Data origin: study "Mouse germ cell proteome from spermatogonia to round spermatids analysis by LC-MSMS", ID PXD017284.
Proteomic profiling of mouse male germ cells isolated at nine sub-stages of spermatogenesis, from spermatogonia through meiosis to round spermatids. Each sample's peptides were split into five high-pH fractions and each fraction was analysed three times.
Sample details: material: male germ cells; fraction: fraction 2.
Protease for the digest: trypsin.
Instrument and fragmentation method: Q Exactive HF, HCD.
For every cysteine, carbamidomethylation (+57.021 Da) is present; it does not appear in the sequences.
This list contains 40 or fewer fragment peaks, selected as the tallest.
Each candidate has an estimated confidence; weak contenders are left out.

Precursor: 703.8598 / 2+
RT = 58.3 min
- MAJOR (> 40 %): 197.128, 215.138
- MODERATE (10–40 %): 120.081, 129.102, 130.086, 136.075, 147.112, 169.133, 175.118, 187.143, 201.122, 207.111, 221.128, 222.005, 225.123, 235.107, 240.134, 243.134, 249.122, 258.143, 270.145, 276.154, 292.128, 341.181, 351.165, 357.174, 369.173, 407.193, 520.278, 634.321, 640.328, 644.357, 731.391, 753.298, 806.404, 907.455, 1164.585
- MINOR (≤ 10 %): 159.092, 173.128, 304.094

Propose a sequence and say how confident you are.
ELGSLTTANLMEK
Reliability: 0.99

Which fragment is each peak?
129.102 = y1-H2O; 130.086 = y1-NH3; 147.112 = y1; 173.128 = int SL-CO; 201.122 = int SL; 215.138 = a2; 225.123 = b2-H2O; 243.134 = b2; 258.143 = y2-H2O; 276.154 = y2; 369.173 = b4-H2O; 407.193 = y3; 520.278 = y4; 634.321 = y5; 806.404 = y7; 907.455 = y8; 1164.585 = y11

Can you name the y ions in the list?
y1, y2, y3, y4, y5, y7, y8 and y11.

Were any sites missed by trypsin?
Zero.